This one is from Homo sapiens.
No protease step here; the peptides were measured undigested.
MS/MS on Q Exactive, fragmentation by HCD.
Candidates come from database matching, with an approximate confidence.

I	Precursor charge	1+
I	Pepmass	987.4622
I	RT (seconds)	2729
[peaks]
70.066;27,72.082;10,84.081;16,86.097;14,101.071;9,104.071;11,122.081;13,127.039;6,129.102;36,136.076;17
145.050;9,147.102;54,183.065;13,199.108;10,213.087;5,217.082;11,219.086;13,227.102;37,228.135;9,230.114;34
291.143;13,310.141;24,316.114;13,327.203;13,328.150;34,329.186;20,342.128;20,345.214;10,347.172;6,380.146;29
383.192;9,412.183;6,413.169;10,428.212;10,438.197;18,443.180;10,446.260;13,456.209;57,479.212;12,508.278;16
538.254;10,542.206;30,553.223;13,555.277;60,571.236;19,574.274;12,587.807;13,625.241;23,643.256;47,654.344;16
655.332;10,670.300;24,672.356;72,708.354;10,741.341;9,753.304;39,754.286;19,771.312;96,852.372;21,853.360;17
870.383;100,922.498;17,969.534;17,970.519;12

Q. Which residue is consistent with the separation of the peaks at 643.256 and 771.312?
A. With a residue mass of 128.059, glutamine (Q) matches the gap of 128.056.

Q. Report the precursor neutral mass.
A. First m/z − 1.00728, then × 1: 986.455 Da.

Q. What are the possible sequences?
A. AEDPETQVV [almost certain]

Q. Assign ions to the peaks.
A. y3 = 345.214 | y4 = 446.260 | y6 = 672.356 | b3 = 316.114 | b4 = 413.169 | b5 = 542.206 | b6 = 643.256 | b7 = 771.312 | b8 = 870.383 | y3-18 = 327.203 | y6-18 = 654.344 | y6-17 = 655.332 | b6-18 = 625.241 | b7-18 = 753.304 | b7-17 = 754.286 | b8-18 = 852.372 | b8-17 = 853.360 | int. PE-28 = 199.108 | int. DP = 213.087 | int. PE = 227.102 | int. QV = 228.135 | int. TQ = 230.114 | int. PET-18 = 310.141 | int. PET = 328.150 | int. EDP = 342.128 | int. DPET = 443.180 | int. PETQ = 456.209 | int. PETQV = 555.277 | immonium P = 70.066 | immonium V = 72.082 | immonium Q = 101.071

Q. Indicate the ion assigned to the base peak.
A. At m/z 870.383 the ion is b8, which denotes the first 8 residues (AEDPETQV), charge 1+.

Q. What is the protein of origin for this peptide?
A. Talin-1 (TLN1, Q9Y490), residues 2071 to 2079.

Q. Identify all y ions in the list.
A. y3, y4 and y6.